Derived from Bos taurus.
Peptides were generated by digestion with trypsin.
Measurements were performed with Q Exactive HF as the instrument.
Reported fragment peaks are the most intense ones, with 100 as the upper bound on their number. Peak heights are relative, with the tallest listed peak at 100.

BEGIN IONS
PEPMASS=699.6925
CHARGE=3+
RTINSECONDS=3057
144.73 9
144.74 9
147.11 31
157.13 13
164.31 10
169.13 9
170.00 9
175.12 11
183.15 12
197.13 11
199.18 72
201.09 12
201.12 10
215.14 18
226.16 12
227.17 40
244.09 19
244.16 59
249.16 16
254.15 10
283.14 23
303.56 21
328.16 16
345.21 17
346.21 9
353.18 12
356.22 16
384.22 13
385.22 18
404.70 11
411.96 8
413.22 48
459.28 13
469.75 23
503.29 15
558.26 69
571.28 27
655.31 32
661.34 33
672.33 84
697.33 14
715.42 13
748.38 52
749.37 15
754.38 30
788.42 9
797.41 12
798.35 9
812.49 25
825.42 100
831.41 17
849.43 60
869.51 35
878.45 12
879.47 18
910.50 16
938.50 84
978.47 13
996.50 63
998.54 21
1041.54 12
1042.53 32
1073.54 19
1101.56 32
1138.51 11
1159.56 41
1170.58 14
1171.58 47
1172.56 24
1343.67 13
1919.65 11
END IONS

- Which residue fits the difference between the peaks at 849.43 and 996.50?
  The match is phenylalanine (F): gap 147.07, residue mass 147.07.

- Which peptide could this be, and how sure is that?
  TRGQDPVAIYFTSGTTGTPK
Assignment confidence: 0.99
Other possibilities: -

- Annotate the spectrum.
  825.42 = b8, 938.50 = b9, 558.26 = b5, 996.50 = y10, 849.43 = y9, 244.16 = y2, 748.38 = y8, 413.22 = b8^2+, 1159.56 = y11, 661.34 = y7, 1101.56 = b10, 655.31 = b6, 147.11 = y1, 754.38 = b7, 571.28 = y11-18^2+, 469.75 = b9^2+, 244.09 = QD internal, 345.21 = y3, 831.41 = y9-18, 328.16 = b6^2+, 910.50 = a9, 503.29 = y5, 978.47 = y10-18, 1343.67 = y13, 384.22 = y4-18, 226.16 = y2-18, 404.70 = b8-17^2+, 197.13 = PV internal, 169.13 = PV-28 internal

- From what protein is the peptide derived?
  medium-chain acyl-CoA ligase (ACSM5, E1BHV3), residues 219 to 238.